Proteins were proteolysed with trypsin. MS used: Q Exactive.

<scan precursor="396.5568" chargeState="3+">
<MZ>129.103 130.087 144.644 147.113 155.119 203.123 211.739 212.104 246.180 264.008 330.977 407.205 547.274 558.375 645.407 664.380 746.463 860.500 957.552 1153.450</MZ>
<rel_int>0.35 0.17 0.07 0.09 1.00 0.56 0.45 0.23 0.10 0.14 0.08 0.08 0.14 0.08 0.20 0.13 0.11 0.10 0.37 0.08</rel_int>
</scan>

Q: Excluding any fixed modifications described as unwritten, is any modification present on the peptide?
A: Modifications to report: none.

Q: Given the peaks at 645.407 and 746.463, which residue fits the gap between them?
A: Gap: 101.056 | Match: threonine (T) | Residue mass: 101.048

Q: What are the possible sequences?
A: VMPNTSAAIRK
Estimated confidence: 99%

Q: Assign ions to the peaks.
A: 147.113 -> y1 | 558.375 -> y5 | 645.407 -> y6 | 746.463 -> y7 | 860.500 -> y8 | 957.552 -> y9 | 129.103 -> y1-H2O | 130.087 -> y1-NH3 | 203.123 -> a2

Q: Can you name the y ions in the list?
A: y1, y5, y6, y7, y8 and y9.

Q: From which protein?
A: Pyrroline-5-carboxylate reductase 2 (proI, P54552), residues 117 to 127.